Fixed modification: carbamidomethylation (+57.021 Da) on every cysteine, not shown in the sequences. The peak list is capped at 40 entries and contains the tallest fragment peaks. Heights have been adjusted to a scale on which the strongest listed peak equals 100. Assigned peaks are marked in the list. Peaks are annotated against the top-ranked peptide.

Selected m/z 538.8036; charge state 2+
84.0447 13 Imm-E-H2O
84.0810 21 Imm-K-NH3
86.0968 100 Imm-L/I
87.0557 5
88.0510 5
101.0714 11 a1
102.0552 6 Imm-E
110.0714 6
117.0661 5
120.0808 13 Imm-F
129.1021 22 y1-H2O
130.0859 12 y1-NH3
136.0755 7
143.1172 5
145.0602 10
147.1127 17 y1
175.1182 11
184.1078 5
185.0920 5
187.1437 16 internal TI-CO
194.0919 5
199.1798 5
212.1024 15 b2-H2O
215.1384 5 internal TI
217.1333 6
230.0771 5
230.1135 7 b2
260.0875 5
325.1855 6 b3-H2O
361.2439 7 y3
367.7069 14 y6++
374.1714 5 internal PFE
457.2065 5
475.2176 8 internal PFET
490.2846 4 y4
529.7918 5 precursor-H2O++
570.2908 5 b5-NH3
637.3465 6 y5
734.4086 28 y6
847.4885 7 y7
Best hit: QTIPFETIK (99%)
Modifications: none
Molecular formula: C50H81N11O15
Error: +1.2 ppm
Matched intensity: 79%
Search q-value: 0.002
Source protein: G5 domain protein (HMP0721_0569, E6MEY6)
Observed mass: 1075.593 Da

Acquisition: Species in the dataset: Anaerostipes caccae and Pseudoramibacter alactolyticus. Recorded for this sample: material: cells; time: mid-exponential phase. enzyme=trypsin. Note that the data were acquired on Q Exactive with HCD fragmentation.